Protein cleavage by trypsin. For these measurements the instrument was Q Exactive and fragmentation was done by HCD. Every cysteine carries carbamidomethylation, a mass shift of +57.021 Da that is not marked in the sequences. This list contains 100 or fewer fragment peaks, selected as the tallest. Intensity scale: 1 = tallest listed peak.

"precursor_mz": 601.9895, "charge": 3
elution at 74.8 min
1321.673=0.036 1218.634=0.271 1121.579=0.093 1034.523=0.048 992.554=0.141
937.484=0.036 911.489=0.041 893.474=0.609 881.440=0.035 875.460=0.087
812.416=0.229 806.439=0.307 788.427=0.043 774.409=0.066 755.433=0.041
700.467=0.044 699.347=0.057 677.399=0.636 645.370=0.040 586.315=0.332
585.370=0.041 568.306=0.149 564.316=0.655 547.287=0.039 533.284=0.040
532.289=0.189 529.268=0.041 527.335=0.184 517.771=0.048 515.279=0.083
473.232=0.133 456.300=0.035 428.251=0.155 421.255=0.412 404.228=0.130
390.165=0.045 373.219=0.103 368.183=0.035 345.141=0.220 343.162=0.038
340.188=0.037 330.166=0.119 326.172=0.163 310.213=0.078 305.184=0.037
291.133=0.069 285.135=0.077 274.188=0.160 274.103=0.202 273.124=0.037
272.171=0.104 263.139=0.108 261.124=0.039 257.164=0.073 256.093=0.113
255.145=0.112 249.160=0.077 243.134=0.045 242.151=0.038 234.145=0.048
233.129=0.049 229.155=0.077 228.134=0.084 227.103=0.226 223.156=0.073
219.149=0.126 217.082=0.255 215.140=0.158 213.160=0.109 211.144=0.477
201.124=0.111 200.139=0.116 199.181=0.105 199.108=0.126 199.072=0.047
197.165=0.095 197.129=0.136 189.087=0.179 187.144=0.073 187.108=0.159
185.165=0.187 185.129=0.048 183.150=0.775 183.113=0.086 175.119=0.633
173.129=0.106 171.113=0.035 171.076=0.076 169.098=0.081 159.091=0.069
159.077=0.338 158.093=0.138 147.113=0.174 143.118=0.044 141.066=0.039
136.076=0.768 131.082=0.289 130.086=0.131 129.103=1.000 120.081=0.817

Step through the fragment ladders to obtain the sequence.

The precursor sits at m/z 601.9895 with charge 3+, so the neutral mass is 1802.947 Da.

y ladder (C-terminus first), start = water + proton (19.018):
y1 175.119: +156.101 = R
y2 274.188: +99.069 = V
y3 421.255: +147.067 = F
y4 564.316: +143.061 = E(+14.02)
y5 677.399: +113.083 = L/I
y6 806.439: +129.040 = E
y7 893.474: +87.035 = S
y8 992.554: +99.080 = V
y9 1121.579: +129.025 = E
y10 1218.634: +97.055 = P
Final y -> MH+: 585.32 = a gap that this step does not resolve

Reading the b ions from the N-terminus, with a proton (1.007) as the start:
b2 159.077: +158.070 = a gap consistent with A + S, or G + T
b3 274.103: +115.026 = D
b4 345.141: +71.038 = A
b5 473.232: +128.091 = K
b6 586.315: +113.083 = L/I
b8 812.416: +226.101 = a gap consistent with E + P
b9 911.489: +99.073 = V

Sequence with mass gaps: [158.070]DAKLPEVSELE[Methyl]FVR. Any L could be I.

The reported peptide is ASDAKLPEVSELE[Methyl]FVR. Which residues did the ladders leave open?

- AS: calculated 158.069, observed 158.070
The peptide's calculated mass is 1802.941 Da.

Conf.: 90%
Explained peaks: immonium F (120.081), a2 (131.082), b2-H2O (141.066), y1-NH3 (158.093), b2 (159.077), VS-H2O internal (169.098), y1 (175.119), LP-CO internal (183.150), VS internal (187.108), SE-CO internal (189.087), SE-H2O internal (199.072), PE-CO internal (199.108), AK internal (200.139), LP internal (211.144), EL-CO internal (215.140), SE internal (217.082), PE internal (227.103), EL internal (243.134), b3-H2O (256.093), y2-NH3 (257.164), E[Methyl]F-CO internal (263.139), E[Methyl]F-H2O internal (273.124), b3 (274.103), y2 (274.188), E[Methyl]F internal (291.133), PEV internal (326.172), SEL internal (330.166), LPE internal (340.188), b4 (345.141), y3-NH3 (404.228), y3 (421.255), DAKL internal (428.251), b5 (473.232), y4-NH3 (547.287), y4 (564.316), b6-H2O (568.306), b6 (586.315), y5 (677.399), y6-H2O (788.427), y6 (806.439), b8 (812.416), y7-H2O (875.460), y7 (893.474), b9 (911.489), y8 (992.554), y9 (1121.579), y10 (1218.634)